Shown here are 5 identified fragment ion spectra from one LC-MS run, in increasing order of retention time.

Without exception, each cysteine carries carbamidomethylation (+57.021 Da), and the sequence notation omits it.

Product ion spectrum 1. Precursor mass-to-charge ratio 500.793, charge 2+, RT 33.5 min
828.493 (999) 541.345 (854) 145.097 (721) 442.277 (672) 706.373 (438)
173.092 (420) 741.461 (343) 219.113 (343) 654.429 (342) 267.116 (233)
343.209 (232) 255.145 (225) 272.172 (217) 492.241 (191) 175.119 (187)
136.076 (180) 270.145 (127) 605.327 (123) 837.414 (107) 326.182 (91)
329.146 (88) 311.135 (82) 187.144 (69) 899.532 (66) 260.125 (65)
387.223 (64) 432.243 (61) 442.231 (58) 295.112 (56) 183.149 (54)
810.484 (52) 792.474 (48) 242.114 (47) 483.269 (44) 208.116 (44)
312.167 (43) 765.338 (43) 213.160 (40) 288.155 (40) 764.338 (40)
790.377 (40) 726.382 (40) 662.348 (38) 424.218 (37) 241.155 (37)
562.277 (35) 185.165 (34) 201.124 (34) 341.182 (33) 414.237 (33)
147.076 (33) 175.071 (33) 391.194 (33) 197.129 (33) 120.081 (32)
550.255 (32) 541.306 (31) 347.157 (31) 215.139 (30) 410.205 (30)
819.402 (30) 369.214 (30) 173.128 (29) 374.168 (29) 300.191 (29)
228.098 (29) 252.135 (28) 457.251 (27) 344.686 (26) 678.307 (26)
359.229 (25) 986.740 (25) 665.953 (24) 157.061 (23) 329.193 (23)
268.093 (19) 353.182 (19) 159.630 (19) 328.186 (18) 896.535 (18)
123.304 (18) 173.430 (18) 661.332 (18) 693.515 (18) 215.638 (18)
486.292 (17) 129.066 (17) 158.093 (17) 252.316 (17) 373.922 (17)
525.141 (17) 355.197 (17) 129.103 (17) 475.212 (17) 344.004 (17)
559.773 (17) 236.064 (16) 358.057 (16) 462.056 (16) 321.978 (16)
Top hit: TASSLVVAPR
Chance of being right: 0.99
Assigned peaks: {"a2": 145.097, "int. SS-28": 147.076, "int. SS-18": 157.061, "y1-17": 158.093, "b2": 173.092, "int. SL-28": 173.128, "int. SS": 175.071, "y1": 175.119, "int. LV-28": 185.165, "int. SL": 201.124, "int. LV": 213.160, "b3-18": 242.114, "y2-17": 255.145, "b3": 260.125, "int. SSL-18": 270.145, "y2": 272.172, "int. SSL": 288.155, "int. SLV": 300.191, "y3-17": 326.182, "b4-18": 329.146, "y3": 343.209, "b4": 347.157, "int. SSLV": 387.223, "b5-18": 442.231, "y4": 442.277, "y5": 541.345, "y6": 654.429, "y7": 741.461, "y8-18": 810.484, "y8": 828.493, "y9": 899.532}

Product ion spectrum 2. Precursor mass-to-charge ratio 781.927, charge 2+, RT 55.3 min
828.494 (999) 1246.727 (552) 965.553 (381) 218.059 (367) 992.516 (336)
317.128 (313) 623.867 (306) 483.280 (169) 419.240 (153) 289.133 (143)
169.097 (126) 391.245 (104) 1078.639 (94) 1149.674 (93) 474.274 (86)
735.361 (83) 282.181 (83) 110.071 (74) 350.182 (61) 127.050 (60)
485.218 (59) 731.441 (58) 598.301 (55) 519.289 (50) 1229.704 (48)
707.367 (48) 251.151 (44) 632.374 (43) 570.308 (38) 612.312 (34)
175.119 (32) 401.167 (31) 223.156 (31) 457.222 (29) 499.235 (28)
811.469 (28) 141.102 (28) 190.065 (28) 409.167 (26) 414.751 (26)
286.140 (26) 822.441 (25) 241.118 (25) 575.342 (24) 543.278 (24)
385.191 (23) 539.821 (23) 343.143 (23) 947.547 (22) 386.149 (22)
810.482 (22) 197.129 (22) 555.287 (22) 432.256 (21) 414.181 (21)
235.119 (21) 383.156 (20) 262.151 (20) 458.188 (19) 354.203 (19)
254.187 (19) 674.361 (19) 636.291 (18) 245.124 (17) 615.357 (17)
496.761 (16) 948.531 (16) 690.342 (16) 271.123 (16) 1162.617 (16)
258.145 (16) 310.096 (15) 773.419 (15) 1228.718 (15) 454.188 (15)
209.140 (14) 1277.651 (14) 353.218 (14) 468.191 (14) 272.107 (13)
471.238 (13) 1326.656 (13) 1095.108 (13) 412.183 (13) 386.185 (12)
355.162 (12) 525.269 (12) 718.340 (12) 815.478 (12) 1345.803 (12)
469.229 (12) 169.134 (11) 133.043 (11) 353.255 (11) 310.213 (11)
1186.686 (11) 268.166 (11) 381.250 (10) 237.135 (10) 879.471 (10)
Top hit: CGVPAIHPVLSGLSR
Chance of being right: 0.99
Assigned peaks: {"imm(H)": 110.071, "a1": 133.043, "int. PA-28": 141.102, "int. PA": 169.097, "int. VP-28": 169.134, "y1": 175.119, "a2": 190.065, "int. VP": 197.129, "b2": 218.059, "int. IH-28": 223.156, "int. HP": 235.119, "y2-17": 245.124, "int. IH": 251.151, "int. LSG": 258.145, "y2": 262.151, "int. VPA": 268.166, "int. PAI": 282.181, "a3": 289.133, "int. PVL": 310.213, "b3": 317.128, "int. VPAI": 381.250, "a4": 386.185, "b4": 414.181, "y8^2": 414.751, "int. PAIH": 419.240, "y4": 432.256, "a5": 457.222, "y9-18^2": 474.274, "y9^2": 483.280, "b5": 485.218, "y5": 519.289, "y10^2": 539.821, "a6": 570.308, "y11^2": 575.342, "b6": 598.301, "int. PAIHPV": 615.357, "y12^2": 623.867, "y6": 632.374, "a7": 707.367, "y7": 731.441, "b7": 735.361, "p-17^2": 773.419, "y8-18": 810.482, "y8-17": 811.469, "y8": 828.494, "y9-18": 947.547, "y9-17": 948.531, "y9": 965.553, "y10": 1078.639, "y11": 1149.674, "y12-18": 1228.718, "y12-17": 1229.704, "y12": 1246.727, "y13": 1345.803}

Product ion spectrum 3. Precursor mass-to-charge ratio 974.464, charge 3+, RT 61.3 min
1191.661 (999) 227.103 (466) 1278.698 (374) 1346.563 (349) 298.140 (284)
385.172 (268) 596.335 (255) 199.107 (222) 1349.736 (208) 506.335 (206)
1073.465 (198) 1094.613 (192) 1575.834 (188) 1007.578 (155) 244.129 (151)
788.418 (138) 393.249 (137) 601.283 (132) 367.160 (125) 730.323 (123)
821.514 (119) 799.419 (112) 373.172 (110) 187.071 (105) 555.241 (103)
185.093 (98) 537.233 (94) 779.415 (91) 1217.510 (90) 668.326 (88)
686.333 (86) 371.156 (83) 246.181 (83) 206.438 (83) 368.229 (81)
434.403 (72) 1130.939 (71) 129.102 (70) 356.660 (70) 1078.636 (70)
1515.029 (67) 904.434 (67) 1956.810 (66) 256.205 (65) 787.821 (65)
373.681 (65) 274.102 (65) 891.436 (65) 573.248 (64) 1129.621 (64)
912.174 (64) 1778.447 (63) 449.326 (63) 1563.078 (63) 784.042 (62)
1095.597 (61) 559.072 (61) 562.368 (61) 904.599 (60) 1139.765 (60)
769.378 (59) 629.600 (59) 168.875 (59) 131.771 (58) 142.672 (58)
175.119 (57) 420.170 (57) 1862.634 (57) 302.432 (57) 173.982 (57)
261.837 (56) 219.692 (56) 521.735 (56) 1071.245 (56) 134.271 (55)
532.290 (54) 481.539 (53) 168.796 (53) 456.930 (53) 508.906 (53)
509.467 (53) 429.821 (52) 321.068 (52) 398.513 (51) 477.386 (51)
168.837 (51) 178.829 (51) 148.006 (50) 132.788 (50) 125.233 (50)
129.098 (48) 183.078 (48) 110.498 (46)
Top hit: VEDKEEEDVSGEPEASPSADTTILFVK
Chance of being right: 0.99
Assigned peaks: {"y1-18": 129.102, "int. SP": 185.093, "int. GE": 187.071, "int. EP-28": 199.107, "int. EP": 227.103, "int. DK": 244.129, "y2": 246.181, "int. SGE": 274.102, "int. PEA": 298.140, "b6-18^2": 356.660, "int. SGEP": 371.156, "int. EDK": 373.172, "int. PEAS": 385.172, "y3": 393.249, "y4": 506.335, "b9^2": 537.233, "int. PSADTT": 573.248, "y11^2": 596.335, "b5": 601.283, "b6": 730.323, "y15-18^2": 779.415, "y15^2": 788.418, "y7": 821.514, "y9": 1007.578, "b9": 1073.465, "y10": 1094.613, "y11": 1191.661, "b11": 1217.510, "y12": 1278.698, "b12": 1346.563, "y13": 1349.736, "y15": 1575.834}

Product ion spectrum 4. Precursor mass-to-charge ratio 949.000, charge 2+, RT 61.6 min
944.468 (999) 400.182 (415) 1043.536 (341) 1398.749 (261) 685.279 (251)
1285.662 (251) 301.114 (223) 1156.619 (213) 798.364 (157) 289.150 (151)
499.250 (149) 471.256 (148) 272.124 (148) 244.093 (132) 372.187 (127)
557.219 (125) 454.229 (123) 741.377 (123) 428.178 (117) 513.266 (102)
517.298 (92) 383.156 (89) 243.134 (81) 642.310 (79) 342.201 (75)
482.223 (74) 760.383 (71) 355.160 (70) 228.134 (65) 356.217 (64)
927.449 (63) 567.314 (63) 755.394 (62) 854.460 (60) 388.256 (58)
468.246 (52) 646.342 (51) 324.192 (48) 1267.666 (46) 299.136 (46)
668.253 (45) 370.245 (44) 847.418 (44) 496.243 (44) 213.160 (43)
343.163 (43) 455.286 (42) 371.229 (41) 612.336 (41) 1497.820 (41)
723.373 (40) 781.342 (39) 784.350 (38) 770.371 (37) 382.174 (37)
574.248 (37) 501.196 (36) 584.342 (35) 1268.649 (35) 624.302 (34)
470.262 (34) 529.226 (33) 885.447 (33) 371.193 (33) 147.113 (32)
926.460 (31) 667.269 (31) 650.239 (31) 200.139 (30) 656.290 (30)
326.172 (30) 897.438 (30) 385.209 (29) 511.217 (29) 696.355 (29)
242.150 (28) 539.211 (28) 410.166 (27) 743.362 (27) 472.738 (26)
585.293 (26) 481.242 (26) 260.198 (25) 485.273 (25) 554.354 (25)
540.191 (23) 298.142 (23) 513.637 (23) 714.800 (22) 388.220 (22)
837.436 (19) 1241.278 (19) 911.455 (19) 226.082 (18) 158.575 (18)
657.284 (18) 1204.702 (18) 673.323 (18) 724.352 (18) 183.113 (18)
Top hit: VGDQVLEIVPSNEEQIK
Chance of being right: 0.99
Assigned peaks: {"y1": 147.113, "int. QV-28": 200.139, "int. VL": 213.160, "int. QV": 228.134, "int. QI": 242.150, "int. LE": 243.134, "int. DQ": 244.093, "y2": 260.198, "b3": 272.124, "int. PSN": 299.136, "int. GDQ": 301.114, "int. VLE-18": 324.192, "int. VLE": 342.201, "int. DQV": 343.163, "int. LEI": 356.217, "y3-18": 370.245, "int. EQI": 371.193, "y3-17": 371.229, "a4": 372.187, "b4-18": 382.174, "b4-17": 383.156, "y3": 388.256, "b4": 400.182, "int. PSNE": 428.178, "int. VLEI": 455.286, "int. QVLE": 470.262, "a5": 471.256, "y8^2": 472.738, "b5-18": 481.242, "b5-17": 482.223, "b5": 499.250, "int. NEEQ": 501.196, "y9-18^2": 513.266, "y4": 517.298, "int. PSNEE": 557.219, "a6": 584.342, "b6": 612.336, "y5": 646.342, "int. PSNEEQ": 685.279, "b7-18": 723.373, "b7-17": 724.352, "b7": 741.377, "y6-17": 743.362, "y6": 760.383, "b8-17": 837.436, "y7": 847.418, "b8": 854.460, "y8-18": 926.460, "y8-17": 927.449, "y8": 944.468, "y9": 1043.536, "y10": 1156.619, "y11": 1285.662, "y12": 1398.749, "y13": 1497.820}

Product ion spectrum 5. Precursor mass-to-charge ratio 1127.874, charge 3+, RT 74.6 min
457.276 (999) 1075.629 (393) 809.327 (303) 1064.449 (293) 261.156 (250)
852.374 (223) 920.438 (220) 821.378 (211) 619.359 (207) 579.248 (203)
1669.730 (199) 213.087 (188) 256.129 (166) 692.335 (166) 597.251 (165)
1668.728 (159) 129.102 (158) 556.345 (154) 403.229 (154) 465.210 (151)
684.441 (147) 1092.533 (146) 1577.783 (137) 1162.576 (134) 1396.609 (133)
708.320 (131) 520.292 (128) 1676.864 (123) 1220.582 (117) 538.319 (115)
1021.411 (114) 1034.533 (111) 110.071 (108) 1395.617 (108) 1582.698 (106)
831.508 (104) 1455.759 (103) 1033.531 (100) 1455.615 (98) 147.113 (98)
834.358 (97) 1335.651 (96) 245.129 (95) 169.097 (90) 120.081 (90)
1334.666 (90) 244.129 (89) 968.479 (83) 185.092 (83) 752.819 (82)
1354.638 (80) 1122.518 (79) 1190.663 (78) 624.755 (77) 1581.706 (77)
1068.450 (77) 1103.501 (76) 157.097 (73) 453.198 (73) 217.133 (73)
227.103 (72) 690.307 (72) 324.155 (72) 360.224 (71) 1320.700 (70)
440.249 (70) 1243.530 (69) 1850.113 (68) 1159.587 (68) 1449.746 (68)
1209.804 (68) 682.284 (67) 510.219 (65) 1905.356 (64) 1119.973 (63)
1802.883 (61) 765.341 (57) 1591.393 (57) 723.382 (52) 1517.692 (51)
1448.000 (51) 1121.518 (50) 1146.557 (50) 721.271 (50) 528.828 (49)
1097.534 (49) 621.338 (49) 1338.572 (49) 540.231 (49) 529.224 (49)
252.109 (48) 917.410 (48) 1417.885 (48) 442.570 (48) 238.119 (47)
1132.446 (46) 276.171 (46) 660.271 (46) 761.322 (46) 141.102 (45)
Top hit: PASPPEEGSPDPDSTGALVEEEDPFFKVPVNK
Chance of being right: 0.99
Assigned peaks: {"imm(F)": 120.081, "y1-18": 129.102, "a2": 141.102, "y1": 147.113, "b2": 169.097, "b3-18": 238.119, "y2-17": 244.129, "b3": 256.129, "y2": 261.156, "int. PPE": 324.155, "y3": 360.224, "y4-17": 440.249, "int. PPEE": 453.198, "y4": 457.276, "int. PPEEG": 510.219, "int. PFFK": 520.292, "int. PDSTGA": 529.224, "y9^2": 538.319, "y5": 556.345, "int. PPEEGS": 597.251, "int. PFFKV": 619.359, "y6": 684.441, "b7-18": 690.307, "b7": 708.320, "b8": 765.341, "y7": 831.508, "b9-18": 834.358, "b9": 852.374, "b11": 1064.449, "y9": 1075.629, "y21^2": 1159.587, "y10": 1190.663, "y13": 1577.783, "y14": 1676.864}

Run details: Derived from Homo sapiens. Experimental condition: clinical group: histologically normal; time: adult; material: pancreas; extract: basic reversed-phase peptide fractionation; method: basic reversed-phase fractionation, LTQ Orbitrap Elite; fraction: 03. The technique used to fragment the peptides was HCD.